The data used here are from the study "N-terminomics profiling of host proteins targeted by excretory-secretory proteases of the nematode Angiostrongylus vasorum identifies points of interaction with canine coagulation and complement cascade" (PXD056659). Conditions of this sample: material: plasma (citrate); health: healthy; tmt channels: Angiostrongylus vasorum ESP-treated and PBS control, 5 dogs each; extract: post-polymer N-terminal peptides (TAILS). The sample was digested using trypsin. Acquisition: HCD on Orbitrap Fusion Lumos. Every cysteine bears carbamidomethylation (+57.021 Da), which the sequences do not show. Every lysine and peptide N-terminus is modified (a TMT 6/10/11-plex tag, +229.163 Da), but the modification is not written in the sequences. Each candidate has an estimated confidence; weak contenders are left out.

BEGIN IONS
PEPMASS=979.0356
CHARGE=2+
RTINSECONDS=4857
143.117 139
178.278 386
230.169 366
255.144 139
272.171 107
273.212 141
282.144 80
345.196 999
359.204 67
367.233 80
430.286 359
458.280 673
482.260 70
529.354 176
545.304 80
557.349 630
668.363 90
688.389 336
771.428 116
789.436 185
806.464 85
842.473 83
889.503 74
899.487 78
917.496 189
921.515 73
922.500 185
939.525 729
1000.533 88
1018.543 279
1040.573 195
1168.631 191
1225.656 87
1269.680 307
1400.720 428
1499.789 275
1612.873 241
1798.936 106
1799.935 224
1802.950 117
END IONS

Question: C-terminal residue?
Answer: Arginine (R).

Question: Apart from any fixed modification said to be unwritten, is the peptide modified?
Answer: None to report.

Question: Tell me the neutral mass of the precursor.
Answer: The m/z less the proton mass (1.00728), all multiplied by 2, is 1956.057 Da.

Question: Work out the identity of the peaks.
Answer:
mz,ion
230.169,whole tag
255.144,y2-NH3
272.171,y2
282.144,internal-PPS
345.196,b1
359.204,y3
430.286,a2
458.280,b2
482.260,internal-PPSLS
529.354,a3
545.304,y5
557.349,b3
688.389,b4
771.428,b5-H2O
789.436,b5
842.473,y8
889.503,a6
899.487,b6-H2O
917.496,b6
921.515,y9-H2O
922.500,y9-NH3
939.525,y9
1000.533,b7-H2O
1018.543,b7
1040.573,y10
1168.631,y11
1269.680,y12
1400.720,y13
1499.789,b12
1612.873,y15

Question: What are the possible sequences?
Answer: DIVMTQTPPSLSVSPR
Confidence in the match: secure, 99%

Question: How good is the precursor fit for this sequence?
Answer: The m/z should be 979.0349 in theory, so the error is +0.7 ppm.

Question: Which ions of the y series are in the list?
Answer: y2, y3, y5, y8, y9, y10, y11, y12, y13 and y15.

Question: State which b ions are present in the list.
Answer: b1, b2, b3, b4, b5, b6, b7 and b12.